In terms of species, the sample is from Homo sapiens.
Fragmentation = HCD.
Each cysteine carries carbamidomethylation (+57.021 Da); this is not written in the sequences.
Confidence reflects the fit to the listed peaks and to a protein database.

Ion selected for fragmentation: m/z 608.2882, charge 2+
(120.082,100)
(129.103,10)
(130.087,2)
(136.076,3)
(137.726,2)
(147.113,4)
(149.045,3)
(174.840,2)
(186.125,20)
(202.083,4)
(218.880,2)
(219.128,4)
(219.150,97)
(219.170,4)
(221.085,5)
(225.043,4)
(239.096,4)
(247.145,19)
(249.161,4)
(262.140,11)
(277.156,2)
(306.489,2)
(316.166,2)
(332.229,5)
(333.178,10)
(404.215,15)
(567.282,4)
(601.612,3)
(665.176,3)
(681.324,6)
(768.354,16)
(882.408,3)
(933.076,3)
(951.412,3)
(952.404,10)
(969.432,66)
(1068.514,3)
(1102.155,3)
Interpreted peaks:
147.113,y1
262.140,y2
333.178,y3
404.215,y4
567.282,y5
681.324,y6
768.354,y7
882.408,y8
969.432,y9
247.145,b2
129.103,y1-H2O
130.087,y1-NH3
951.412,y9-H2O
952.404,y9-NH3
316.166,b3-H2O
219.150,a2
202.083,SN internal
120.082,F immonium
136.076,Y immonium
Putative peptide: FVSNSNYAADK, probability 99%
Formula: C53H78N14O19
Theoretical neutral mass: 1214.5568 Da
From protein: Beta-glucuronidase (GUSB, P08236)
Organism: Homo sapiens